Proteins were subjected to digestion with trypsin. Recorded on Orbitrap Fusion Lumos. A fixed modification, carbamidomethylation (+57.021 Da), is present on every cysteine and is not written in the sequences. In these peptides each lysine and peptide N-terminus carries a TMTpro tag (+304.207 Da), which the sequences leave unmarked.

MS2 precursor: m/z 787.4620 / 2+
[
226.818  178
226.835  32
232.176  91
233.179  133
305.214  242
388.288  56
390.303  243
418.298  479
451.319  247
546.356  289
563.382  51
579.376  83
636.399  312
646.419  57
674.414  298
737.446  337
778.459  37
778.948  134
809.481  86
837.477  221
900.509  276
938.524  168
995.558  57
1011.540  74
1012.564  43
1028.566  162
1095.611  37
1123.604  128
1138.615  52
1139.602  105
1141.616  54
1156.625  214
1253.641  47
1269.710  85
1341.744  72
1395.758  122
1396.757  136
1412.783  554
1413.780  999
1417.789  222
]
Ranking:
1. IQQYTGQK: 99%
Elemental formula: C58[13C]14H118N14[15N]4O20
Calculated monoisotopic mass: 1572.9121 Da
Bond coverage: 7 of 7
Precursor neutral mass: 1572.909 Da
Order taken from the database: none
Fragment assignments: y1 451.319, y2 579.376, y3 636.399, y4 737.446, y5 900.509, y6 1028.566, y7 1156.625, b1 418.298, b2 546.356, b3 674.414, b4 837.477, b5 938.524, b7 1123.604, y6-NH3 1011.540, y7-H2O 1138.615, y7-NH3 1139.602, a1 390.303, a3 646.419, a4 809.481, a7 1095.611, prec-H2O²⁺ 778.459, prec-NH3²⁺ 778.948, tag ion 305.214